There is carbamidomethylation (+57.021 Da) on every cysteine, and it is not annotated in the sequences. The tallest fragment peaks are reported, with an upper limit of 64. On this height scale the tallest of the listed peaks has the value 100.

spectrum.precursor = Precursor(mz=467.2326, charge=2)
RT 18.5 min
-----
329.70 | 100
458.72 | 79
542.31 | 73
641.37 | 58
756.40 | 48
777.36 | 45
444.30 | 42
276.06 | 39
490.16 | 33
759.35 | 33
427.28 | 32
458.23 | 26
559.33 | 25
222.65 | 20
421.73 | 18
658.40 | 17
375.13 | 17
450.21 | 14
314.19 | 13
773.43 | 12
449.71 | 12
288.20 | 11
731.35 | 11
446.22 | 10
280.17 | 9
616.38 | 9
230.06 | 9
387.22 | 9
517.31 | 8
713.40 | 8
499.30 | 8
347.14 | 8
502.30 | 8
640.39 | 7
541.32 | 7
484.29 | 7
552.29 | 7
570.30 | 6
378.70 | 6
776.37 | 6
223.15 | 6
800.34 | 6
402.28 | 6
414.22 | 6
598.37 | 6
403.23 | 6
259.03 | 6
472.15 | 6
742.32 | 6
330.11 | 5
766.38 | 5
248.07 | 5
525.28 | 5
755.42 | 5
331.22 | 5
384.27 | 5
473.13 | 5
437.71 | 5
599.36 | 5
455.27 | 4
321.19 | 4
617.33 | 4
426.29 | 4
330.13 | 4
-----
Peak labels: 331.22 y2 | 444.30 y3 | 559.33 y4 | 280.17 y4(2+) | 658.40 y5 | 329.70 y5(2+) | 773.43 y6 | 387.22 y6(2+) | 276.06 b2 | 375.13 b3 | 490.16 b4 | 759.35 b6 | 314.19 y2-NH3 | 426.29 y3-H2O | 427.28 y3-NH3 | 541.32 y4-H2O | 542.31 y4-NH3 | 640.39 y5-H2O | 641.37 y5-NH3 | 321.19 y5-NH3(2+) | 755.42 y6-H2O | 756.40 y6-NH3 | 378.70 y6-NH3(2+) | 472.15 b4-H2O | 742.32 b6-NH3 | 248.07 a2 | 347.14 a3 | 731.35 a6 | 458.23 prec-H2O(2+) | 458.72 prec-NH3(2+) | 330.13 DVD internal | 484.29 VDLR internal
Possible peptides:
1. CDVDLRR - confident, 99%
Chemical formula: C36H64N14O13S | Precursor error: +0.9 ppm | Intensity explained: 73% | Bonds covered: 6 of 6 | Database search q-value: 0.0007 | Measured neutral mass: 932.451 Da | Cleavage: one end was not made by the enzyme

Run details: Source species: Candidatus Lokiarchaeum ossiferum. The sample: material: formaldehyde-crosslinked cell lysate; treatment: anti-Lokiactin antibody pull-down; extract: immunoprecipitation, on-bead digest. The proteins were cleaved with trypsin. The peptides were measured on timsTOF HT.